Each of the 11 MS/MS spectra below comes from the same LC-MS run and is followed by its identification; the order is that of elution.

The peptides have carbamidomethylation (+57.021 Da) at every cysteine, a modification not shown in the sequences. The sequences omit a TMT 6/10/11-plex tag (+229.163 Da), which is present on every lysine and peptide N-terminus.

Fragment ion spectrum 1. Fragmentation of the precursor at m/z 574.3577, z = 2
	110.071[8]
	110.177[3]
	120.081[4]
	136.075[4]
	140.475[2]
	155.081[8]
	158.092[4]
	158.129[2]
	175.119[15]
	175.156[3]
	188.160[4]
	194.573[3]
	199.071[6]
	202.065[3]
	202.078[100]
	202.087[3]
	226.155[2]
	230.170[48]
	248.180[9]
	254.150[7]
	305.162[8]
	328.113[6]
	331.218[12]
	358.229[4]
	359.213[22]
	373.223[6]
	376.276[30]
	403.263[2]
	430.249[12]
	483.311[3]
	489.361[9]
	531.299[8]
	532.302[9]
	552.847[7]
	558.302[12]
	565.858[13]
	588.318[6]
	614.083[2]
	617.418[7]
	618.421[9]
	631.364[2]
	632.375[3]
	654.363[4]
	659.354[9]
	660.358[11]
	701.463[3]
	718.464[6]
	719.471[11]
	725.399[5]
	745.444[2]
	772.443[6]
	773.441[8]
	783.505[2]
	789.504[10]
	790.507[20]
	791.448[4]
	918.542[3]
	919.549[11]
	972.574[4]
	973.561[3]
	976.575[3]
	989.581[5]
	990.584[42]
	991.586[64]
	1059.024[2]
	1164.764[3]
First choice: EATGALK (0.98)
Modified residues: only the fixed ones
Monoisotopic mass: 1146.7014 Da
Bonds covered: 6 of 6
Stretches of unproven order: none
Annotated peaks:
230.170: cleaved tag
376.276: y1
359.213: b1
331.218: a1
430.249: b2
789.504: y6
489.361: y2
659.354: b5
531.299: b3
617.418: y4
772.443: b6
588.318: b4
718.464: y5
631.364: a5

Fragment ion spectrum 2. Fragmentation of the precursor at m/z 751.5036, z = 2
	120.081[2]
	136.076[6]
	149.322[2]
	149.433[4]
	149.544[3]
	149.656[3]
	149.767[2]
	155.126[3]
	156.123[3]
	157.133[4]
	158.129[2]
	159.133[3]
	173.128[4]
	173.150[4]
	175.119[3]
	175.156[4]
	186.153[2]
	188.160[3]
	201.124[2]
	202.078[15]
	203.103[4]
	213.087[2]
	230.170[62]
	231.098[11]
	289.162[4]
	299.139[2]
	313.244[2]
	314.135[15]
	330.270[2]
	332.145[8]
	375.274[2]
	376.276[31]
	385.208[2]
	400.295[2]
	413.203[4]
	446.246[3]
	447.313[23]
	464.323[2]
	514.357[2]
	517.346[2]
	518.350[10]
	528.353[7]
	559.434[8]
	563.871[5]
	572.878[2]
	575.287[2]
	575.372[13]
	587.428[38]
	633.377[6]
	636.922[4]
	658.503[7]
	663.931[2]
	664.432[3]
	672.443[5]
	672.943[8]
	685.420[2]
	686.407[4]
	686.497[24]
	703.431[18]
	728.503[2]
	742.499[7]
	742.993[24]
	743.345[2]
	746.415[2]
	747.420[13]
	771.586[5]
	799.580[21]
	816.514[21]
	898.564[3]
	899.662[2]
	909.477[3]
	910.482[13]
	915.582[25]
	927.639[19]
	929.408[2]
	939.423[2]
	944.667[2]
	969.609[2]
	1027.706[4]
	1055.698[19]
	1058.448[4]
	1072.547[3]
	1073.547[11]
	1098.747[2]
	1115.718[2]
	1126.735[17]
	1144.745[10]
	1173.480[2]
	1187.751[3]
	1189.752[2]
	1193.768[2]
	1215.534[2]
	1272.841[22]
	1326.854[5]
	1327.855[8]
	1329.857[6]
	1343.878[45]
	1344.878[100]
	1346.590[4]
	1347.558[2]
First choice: KVIQQAK (0.90)
Modified residues: only the fixed ones
Monoisotopic mass: 1500.9960 Da
Bonds covered: 6 of 6
Stretches of unproven order: none
Annotated peaks:
230.170: cleaved tag
587.428: b1
376.276: y1
915.582: y6
742.993: parent-NH3++
686.497: b2
447.313: y2
816.514: y5
799.580: b3
927.639: b4
1055.698: b5
703.431: y4
1126.735: b6
575.372: y3
559.434: a1
658.503: a2
742.499: parent-H2O++
528.353: b5++
771.586: a3
563.871: b6++
1027.706: a5
686.407: y4-NH3
898.564: y6-NH3
1098.747: a6
464.323: b4++
685.420: y4-H2O

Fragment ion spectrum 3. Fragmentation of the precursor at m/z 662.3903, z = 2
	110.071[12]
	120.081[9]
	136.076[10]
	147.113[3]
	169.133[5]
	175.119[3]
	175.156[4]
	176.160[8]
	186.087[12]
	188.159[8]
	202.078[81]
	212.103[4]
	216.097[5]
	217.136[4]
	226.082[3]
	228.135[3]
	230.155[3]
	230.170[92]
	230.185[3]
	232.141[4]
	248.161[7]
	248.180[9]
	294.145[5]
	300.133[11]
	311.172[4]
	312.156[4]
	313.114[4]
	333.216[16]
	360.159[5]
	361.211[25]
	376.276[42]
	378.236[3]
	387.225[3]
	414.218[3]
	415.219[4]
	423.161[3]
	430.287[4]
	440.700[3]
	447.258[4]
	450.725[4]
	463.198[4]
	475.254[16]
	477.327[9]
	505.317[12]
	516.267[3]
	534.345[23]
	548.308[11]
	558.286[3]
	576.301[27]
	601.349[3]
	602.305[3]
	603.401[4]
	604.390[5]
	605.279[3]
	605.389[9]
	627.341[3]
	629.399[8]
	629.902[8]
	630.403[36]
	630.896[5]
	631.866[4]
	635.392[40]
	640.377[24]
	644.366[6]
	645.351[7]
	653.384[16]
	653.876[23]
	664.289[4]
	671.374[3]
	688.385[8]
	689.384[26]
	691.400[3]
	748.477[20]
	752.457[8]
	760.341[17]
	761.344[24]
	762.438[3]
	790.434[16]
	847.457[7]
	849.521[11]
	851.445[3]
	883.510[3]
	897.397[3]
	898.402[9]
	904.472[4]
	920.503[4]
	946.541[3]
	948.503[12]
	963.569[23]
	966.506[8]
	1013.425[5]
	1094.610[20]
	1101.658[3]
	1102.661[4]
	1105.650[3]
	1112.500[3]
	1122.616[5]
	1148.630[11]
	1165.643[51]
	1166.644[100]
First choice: MNTLTGTK (0.99)
Modified residues: only the fixed ones
Monoisotopic mass: 1322.7634 Da
Bonds covered: 7 of 7
Stretches of unproven order: none
Annotated peaks:
230.170: cleaved tag
376.276: y1
635.392: y4
576.301: b3
689.384: b4
361.211: b1
534.345: y3
963.569: y7
653.876: parent-NH3++
748.477: y5
790.434: b5
333.216: a1
653.384: parent-H2O++
475.254: b2
948.503: b7
849.521: y6
548.308: a3
477.327: y2
847.457: b6
447.258: a2
920.503: a7
762.438: a5
558.286: b3-H2O
946.541: y7-NH3
671.374: b4-H2O

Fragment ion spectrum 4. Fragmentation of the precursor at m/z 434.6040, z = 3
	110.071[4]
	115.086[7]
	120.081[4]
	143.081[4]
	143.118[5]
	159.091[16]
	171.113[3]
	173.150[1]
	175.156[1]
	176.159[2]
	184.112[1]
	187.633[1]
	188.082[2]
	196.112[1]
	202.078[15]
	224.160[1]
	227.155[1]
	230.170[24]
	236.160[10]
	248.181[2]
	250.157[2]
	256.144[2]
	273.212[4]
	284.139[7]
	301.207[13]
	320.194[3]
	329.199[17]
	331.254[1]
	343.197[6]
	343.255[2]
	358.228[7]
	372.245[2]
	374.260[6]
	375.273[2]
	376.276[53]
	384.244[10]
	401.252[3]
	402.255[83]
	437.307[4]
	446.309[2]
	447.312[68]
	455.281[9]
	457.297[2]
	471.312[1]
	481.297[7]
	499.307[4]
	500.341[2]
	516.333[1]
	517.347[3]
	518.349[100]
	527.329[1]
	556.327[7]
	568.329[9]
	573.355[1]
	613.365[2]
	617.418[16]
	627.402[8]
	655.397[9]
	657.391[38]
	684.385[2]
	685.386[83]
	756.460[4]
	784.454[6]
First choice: ATPWVAAK (0.99)
Modified residues: only the fixed ones
Monoisotopic mass: 1300.7909 Da
Bonds covered: 7 of 7
Stretches of unproven order: none
Annotated peaks:
518.349: y3
402.255: b2
685.386: b4
447.312: y2
376.276: y1
657.391: a4
230.170: cleaved tag
617.418: y4
159.091: immonium W
301.207: b1
384.244: b2-H2O
115.086: int AA-CO
284.139: int PW
481.297: b3-H2O
784.454: b5
374.260: a2
143.118: int VA-CO
143.081: int AA
273.212: a1
756.460: a5
499.307: b3
171.113: int VA
256.144: int PW-CO
500.341: y3-H2O
224.160: y2++
471.312: a3

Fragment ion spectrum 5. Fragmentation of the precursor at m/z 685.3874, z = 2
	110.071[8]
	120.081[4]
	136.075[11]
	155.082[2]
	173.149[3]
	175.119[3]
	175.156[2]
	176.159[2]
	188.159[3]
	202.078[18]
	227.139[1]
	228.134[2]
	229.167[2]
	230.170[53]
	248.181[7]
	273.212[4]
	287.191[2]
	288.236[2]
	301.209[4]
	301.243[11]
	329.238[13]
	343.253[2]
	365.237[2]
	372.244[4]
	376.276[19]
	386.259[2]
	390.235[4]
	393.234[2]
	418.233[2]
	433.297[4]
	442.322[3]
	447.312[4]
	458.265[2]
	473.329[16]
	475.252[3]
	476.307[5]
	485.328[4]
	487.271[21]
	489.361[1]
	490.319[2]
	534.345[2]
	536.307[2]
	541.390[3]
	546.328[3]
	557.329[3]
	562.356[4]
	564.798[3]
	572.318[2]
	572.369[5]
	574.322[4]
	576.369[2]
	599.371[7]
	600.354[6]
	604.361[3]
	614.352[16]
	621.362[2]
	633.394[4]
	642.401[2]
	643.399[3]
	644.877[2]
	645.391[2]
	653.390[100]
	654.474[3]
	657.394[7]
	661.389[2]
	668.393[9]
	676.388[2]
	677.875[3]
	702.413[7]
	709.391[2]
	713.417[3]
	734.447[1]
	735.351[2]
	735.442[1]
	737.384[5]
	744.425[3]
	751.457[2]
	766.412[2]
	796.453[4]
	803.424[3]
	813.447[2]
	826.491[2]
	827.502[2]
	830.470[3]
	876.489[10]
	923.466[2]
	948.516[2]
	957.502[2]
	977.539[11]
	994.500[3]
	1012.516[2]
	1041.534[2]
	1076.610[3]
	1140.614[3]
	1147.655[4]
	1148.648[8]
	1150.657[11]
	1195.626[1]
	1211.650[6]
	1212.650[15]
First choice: VFQGM(ox)WK (0.90)
Modified residues: oxidation on M5
Monoisotopic mass: 1368.7630 Da
Bonds covered: 6 of 6
Stretches of unproven order: none
Annotated peaks:
653.390: parent-CH4SO++
230.170: cleaved tag
376.276: y1
329.238: b1
977.539: y6-CH4SO
301.243: a1
702.413: y4-CH4SO
476.307: b2
120.081: immonium F
562.356: y2
633.394: a4
604.361: b3
830.470: y5-CH4SO
744.425: b5-CH4SO
994.500: b6
1041.534: y6
661.389: b4
676.388: parent-H2O++
709.391: y3
645.391: y3-CH4SO
766.412: y4
576.369: a3

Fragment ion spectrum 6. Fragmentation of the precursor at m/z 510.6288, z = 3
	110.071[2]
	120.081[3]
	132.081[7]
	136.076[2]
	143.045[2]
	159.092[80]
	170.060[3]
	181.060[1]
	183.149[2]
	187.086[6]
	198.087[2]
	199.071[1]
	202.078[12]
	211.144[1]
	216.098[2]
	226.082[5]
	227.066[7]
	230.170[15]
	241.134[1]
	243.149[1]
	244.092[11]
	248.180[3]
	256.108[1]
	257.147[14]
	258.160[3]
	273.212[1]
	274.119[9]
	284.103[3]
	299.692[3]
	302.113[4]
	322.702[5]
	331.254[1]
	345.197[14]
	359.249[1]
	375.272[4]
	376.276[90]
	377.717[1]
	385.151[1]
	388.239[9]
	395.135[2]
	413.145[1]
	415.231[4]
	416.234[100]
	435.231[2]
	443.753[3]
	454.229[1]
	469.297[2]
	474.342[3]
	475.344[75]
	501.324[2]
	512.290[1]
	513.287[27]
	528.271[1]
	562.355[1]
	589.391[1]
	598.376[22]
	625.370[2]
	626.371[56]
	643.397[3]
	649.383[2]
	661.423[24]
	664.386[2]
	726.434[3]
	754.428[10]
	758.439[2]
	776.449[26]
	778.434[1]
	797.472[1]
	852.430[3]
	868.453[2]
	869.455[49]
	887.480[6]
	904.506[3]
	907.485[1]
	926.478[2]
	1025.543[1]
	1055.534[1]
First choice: DAPIQDWVK (0.99)
Modified residues: only the fixed ones
Monoisotopic mass: 1528.8655 Da
Bonds covered: 8 of 8
Stretches of unproven order: none
Annotated peaks:
416.234: b2
376.276: y1
159.092: immonium W
475.344: y2
626.371: b4
869.455: b6
513.287: b3
776.449: y4
661.423: y3
598.376: a4
230.170: cleaved tag
345.197: b1
244.092: int QD
754.428: b5
274.119: int DW-CO
388.239: a2
887.480: y5-NH3
322.702: y3-NH3++
302.113: int DW
852.430: b6-NH3
904.506: y5
726.434: a5
443.753: y5-H2O++
216.098: int QD-CO
758.439: y4-H2O
183.149: int PI-CO
454.229: int PIQD
359.249: y1-NH3
211.144: int PI
1055.534: b7

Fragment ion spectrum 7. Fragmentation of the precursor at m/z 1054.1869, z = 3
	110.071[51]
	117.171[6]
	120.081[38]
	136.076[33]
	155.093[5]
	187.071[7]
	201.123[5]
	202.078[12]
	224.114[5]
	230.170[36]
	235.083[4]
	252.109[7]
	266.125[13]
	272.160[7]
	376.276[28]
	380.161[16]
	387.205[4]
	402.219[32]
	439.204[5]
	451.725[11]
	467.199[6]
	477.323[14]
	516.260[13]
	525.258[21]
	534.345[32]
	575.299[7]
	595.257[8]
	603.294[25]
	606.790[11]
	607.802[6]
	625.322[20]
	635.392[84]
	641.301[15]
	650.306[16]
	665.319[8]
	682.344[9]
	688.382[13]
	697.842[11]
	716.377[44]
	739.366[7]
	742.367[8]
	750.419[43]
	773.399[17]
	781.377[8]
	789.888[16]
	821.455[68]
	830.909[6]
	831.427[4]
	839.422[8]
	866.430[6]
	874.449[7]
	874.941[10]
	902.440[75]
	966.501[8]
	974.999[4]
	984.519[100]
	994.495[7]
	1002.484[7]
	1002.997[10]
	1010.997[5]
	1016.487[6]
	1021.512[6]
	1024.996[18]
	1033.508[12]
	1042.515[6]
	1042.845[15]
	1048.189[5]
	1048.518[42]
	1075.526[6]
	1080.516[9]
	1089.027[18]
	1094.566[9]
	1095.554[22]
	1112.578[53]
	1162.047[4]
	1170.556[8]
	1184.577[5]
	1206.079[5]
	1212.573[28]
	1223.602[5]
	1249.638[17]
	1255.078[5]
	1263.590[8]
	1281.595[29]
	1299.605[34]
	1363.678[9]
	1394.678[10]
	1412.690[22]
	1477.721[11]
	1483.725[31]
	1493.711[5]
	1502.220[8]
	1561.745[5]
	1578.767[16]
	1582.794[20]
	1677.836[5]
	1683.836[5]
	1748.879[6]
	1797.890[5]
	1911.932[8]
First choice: GDNSIGEFYSIAVTNNHQYADTGTK (0.99)
Modified residues: only the fixed ones
Monoisotopic mass: 3159.5515 Da
Bonds covered: 22 of 24
Source protein: Fe-S cluster assembly protein SufB (sufB, A0A1Z3W6R6)
Stretches of unproven order: G1-D2, F8-Y9
Annotated peaks:
984.519: y7
635.392: y4
902.440: b7
821.455: y6
1112.578: y8
110.071: immonium H
716.377: b5
750.419: y5
1048.518: parent-NH3+++
120.081: immonium F
230.170: cleaved tag
1299.605: b10
136.076: immonium Y
534.345: y3
402.219: b2
1483.725: b12
1281.595: b10-H2O
1212.573: b9
376.276: y1
603.294: b4
1412.690: b11
1095.554: y8-NH3
625.322: y9++
1582.794: b13
1089.027: b18++
1024.996: b17++
1249.638: y9
773.399: b6
1578.767: y12
789.888: y12++
477.323: y2
266.125: int HQ
688.382: a5
516.260: b3
1477.721: y11
1394.678: b11-H2O
874.941: y14++
682.344: y10++
1094.566: y8-H2O
1080.516: b18-NH3++
1363.678: y10
1911.932: b16
966.501: y7-H2O
839.422: y13++
1170.556: b19++
1263.590: b21++
781.377: y12-NH3++
252.109: int NH
575.299: a4
187.071: int GE
272.160: int SIA
739.366: y11++
874.449: a7
866.430: y14-NH3++
830.909: y13-NH3++
1016.487: b17-NH3++
467.199: int TNNH
1748.879: y14
1206.079: b20++
201.123: int SI
1677.836: y13
1683.836: b14
1255.078: b21-NH3++
1561.745: y12-NH3
1048.189: parent-H2O+++
1797.890: b15
1184.577: a9
224.114: int NH-CO
1162.047: b19-NH3++
974.999: y16++

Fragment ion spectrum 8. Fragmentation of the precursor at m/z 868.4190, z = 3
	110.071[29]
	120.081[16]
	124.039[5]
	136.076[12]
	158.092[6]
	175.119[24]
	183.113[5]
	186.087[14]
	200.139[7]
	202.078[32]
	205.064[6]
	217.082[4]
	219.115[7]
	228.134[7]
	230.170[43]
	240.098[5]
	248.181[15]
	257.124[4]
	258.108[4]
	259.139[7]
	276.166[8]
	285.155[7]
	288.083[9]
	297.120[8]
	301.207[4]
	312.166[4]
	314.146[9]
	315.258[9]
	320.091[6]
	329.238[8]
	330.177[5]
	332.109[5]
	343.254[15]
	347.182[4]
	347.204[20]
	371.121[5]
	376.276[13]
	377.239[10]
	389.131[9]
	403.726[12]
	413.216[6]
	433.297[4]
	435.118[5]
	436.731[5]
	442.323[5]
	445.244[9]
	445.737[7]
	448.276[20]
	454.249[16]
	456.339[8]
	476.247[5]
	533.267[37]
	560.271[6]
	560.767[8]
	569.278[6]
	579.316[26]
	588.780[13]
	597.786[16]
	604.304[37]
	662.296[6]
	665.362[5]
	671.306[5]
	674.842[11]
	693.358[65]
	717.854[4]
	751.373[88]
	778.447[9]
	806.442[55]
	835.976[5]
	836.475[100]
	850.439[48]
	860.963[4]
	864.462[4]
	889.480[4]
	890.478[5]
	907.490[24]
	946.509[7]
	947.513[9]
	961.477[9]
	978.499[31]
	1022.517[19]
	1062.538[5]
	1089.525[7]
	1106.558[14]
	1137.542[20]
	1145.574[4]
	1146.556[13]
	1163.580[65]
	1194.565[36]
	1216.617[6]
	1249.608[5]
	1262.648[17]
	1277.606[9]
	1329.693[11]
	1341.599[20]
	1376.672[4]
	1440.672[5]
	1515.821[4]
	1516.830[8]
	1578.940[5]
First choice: FAMNLTDDGM(ox)VGQQVFAGEATR (0.99)
Modified residues: oxidation on M10
Monoisotopic mass: 2602.2359 Da
Bonds covered: 21 of 21
Stretches of unproven order: none
Annotated peaks:
751.373: y7
1163.580: y11
693.358: b4
806.442: b5
850.439: y8
230.170: cleaved tag
533.267: y5
604.304: y6
1194.565: b9
978.499: y9
579.316: b3
175.119: y1
907.490: b6
448.276: b2
1137.542: b8
1341.599: b10
347.204: y3
1022.517: b7
1262.648: y12
120.081: immonium F
1106.558: y10
186.087: int GQ
1146.556: y11-NH3
377.239: b1
314.146: int GQQ
288.083: int DDG
389.131: int TDDG
778.447: a5
1277.606: b10-CH4SO
961.477: y9-NH3
276.166: y2
285.155: int VGQ
228.134: int NL
200.139: int NL-CO
259.139: y2-NH3
1089.525: y10-NH3
320.091: int DGM(ox)
158.092: y1-NH3
413.216: int VGQQ
205.064: int GM(ox)
332.109: int TDD
665.362: a4
476.247: y4
330.177: y3-NH3
240.098: int AGE-H2O
435.118: int DDGM(ox)
1440.672: b11
258.108: int AGE
889.480: b6-H2O
1145.574: y11-H2O
217.082: int TD
1376.672: b11-CH4SO
257.124: int QQ

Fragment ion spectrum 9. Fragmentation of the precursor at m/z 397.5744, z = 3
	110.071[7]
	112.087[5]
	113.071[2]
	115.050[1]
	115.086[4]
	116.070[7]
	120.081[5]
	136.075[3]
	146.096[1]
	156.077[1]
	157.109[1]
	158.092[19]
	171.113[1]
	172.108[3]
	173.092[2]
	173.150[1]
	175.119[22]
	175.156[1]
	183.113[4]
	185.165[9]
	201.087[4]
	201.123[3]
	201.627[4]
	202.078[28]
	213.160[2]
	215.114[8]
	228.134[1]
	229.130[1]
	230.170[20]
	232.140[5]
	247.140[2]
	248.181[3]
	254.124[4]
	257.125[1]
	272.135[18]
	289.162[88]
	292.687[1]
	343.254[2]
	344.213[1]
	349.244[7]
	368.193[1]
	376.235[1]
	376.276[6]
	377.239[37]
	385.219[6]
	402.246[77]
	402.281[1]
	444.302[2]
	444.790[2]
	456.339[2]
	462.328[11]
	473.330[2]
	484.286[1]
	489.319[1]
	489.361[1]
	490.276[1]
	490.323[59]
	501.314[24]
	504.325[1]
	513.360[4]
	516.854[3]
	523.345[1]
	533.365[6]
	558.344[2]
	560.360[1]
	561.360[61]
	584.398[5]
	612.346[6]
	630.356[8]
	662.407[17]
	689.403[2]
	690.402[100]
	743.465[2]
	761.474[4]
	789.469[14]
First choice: FLAEVIGGR (0.98)
Modified residues: only the fixed ones
Monoisotopic mass: 1189.7022 Da
Bonds covered: 8 of 8
Source protein: S9 family peptidase (EU348_11230, A0A411DMX8)
Stretches of unproven order: none
Annotated peaks:
690.402: b4
289.162: y3
402.246: y4
561.360: b3
490.323: b2
377.239: b1
501.314: y5
175.119: y1
230.170: cleaved tag
158.092: y1-NH3
272.135: y3-NH3
662.407: a4
789.469: b5
462.328: a2
185.165: int VI-CO
630.356: y6
215.114: y2-NH3
349.244: a1
385.219: y4-NH3
533.365: a3
612.346: y6-H2O
120.081: immonium F
232.140: y2
112.087: immonium R-NH3
201.627: y4++
761.474: a5
201.087: int AE
173.092: int AE-CO
213.160: int VI
228.134: int IGG
115.050: int GG
157.109: y1-H2O
171.113: int IG
484.286: y5-NH3

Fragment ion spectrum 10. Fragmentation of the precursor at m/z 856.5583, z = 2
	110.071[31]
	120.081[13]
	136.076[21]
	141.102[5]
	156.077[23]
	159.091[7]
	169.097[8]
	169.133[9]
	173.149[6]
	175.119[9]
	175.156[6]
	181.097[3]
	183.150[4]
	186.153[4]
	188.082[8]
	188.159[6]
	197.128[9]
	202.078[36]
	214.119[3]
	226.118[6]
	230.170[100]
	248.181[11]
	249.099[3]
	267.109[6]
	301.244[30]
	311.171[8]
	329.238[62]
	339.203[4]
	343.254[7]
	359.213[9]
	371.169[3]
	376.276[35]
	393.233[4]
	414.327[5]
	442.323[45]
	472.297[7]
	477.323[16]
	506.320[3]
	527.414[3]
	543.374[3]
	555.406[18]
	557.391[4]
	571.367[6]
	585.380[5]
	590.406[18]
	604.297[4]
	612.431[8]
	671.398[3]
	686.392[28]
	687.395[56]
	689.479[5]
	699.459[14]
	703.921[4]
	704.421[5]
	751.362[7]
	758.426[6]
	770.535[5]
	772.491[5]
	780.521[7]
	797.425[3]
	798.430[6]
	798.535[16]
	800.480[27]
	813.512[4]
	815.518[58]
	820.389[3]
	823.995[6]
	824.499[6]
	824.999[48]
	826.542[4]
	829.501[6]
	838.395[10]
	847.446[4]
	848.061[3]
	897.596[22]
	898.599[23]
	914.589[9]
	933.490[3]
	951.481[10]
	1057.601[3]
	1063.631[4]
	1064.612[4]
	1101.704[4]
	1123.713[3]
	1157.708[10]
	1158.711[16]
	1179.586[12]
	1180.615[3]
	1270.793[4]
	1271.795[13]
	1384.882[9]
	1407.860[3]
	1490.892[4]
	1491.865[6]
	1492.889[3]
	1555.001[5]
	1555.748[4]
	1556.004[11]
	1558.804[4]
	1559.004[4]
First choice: VIIGSVVPQLTK (0.99)
Modified residues: only the fixed ones
Monoisotopic mass: 1711.1013 Da
Bonds covered: 10 of 11
Stretches of unproven order: P8-Q9
Annotated peaks:
230.170: cleaved tag
329.238: b1
815.518: y5
442.323: b2
376.276: y1
301.244: a1
898.599: b7 iso1
897.596: b7
555.406: b3
590.406: y3
477.323: y2
798.535: b6
699.459: b5
1157.708: y9
914.589: y6
612.431: b4
780.521: b6-H2O
414.327: a2
770.535: a6
339.203: int PQL
1270.793: y10
527.414: a3

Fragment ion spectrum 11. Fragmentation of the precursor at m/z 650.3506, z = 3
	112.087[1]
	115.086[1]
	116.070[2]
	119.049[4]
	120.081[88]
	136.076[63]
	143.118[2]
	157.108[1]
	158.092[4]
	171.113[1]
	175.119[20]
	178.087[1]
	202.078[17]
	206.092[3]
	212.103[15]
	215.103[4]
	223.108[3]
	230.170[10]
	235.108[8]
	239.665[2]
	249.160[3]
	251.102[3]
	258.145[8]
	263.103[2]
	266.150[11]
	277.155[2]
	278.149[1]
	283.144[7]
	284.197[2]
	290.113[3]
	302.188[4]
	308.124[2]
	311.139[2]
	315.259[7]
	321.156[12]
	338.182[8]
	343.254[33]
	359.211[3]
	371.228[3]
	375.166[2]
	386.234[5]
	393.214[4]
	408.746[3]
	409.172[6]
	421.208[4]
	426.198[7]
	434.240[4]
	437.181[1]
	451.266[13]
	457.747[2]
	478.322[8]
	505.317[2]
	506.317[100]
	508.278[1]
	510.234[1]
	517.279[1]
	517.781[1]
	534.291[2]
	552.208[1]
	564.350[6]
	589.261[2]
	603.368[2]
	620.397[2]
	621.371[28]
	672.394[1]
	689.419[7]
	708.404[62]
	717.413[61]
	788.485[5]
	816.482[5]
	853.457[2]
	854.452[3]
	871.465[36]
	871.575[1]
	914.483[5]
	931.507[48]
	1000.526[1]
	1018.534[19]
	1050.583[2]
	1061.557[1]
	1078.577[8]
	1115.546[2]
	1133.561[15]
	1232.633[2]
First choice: LYPNVDFYSGIIYR (0.99)
Modified residues: only the fixed ones
Monoisotopic mass: 1948.0297 Da
Bonds covered: 13 of 13
Stretches of unproven order: none
Annotated peaks:
506.317: b2
120.081: immonium F
136.076: immonium Y
708.404: y6
717.413: b4
931.507: b6
871.465: y7
343.254: b1
621.371: y5
175.119: y1
1018.534: y8
1133.561: y9
212.103: int PN
451.266: y3
321.156: y2-NH3
230.170: cleaved tag
478.322: a2
338.182: y2
1078.577: b7
258.145: int SGI
235.108: int DF-CO
426.198: int PNVD
283.144: int FY-CO
315.259: a1
689.419: a4
564.350: y4
788.485: a5
816.482: b5
914.483: b6-NH3
215.103: int VD
434.240: y3-NH3
158.092: y1-NH3
421.208: int YSGI
290.113: int YSG-H2O
249.160: int IY-CO
223.108: int YS-CO
251.102: int YS
371.228: int SGII
308.124: int YSG
263.103: int DF
1050.583: a7
277.155: int IY
853.457: y7-H2O
143.118: int GI-CO
603.368: b3
311.139: int FY
284.197: int GII
1115.546: y9-H2O
375.166: int YPN
1232.633: y10
112.087: immonium R-NH3
1000.526: y8-H2O
171.113: int GI
157.108: y1-H2O
1061.557: b7-NH3

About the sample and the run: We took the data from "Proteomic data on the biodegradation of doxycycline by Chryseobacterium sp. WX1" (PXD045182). This one is from Chryseobacterium sp. P567. The sample: strain: WX1; material: cells; time: 24 h; medium: doxycycline degradation medium. Enzyme used for proteolysis: trypsin. MS instrument: Orbitrap Exploris 480 | fragmentation: HCD.